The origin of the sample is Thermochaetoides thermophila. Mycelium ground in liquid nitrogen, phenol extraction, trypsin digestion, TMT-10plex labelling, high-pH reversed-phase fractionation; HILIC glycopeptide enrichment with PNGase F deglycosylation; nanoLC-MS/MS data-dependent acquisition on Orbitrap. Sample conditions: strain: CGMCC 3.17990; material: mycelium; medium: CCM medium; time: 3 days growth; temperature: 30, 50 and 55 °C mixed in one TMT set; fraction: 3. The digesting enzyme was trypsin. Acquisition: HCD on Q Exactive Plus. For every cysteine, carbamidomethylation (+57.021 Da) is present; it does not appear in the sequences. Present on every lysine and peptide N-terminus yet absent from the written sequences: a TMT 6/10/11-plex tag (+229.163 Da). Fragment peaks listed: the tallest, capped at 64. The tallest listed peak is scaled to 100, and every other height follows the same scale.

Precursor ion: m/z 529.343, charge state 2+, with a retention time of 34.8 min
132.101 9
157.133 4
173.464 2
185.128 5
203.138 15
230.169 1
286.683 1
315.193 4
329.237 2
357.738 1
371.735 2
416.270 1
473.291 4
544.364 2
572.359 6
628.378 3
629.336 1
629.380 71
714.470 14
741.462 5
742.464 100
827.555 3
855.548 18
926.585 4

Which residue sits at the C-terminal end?
L/I (leucine or isoleucine).

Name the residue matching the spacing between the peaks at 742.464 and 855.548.
Observed difference: 113.084. Matching residue: leucine or isoleucine (L/I). Residue mass: 113.084.

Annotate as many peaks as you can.
y1: 132.101
y2: 203.138
b1: 329.237
b2: 416.270
b3: 473.291
b4: 572.359
b5: 629.380
b6: 742.464
b7: 855.548
b8: 926.585
y2-H2O: 185.128
a4: 544.364
a6: 714.470
a7: 827.555
whole tag: 230.169

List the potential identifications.
VSGVGLLAL (very strong, 99%)

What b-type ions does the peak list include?
b1, b2, b3, b4, b5, b6, b7 and b8.

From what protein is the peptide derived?
40S ribosomal protein s23-like protein (CTHT_0005070, G0RY17, Chaetomium thermophilum), residues 127 to 135.

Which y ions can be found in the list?
y1 and y2.

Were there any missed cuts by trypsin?
None present.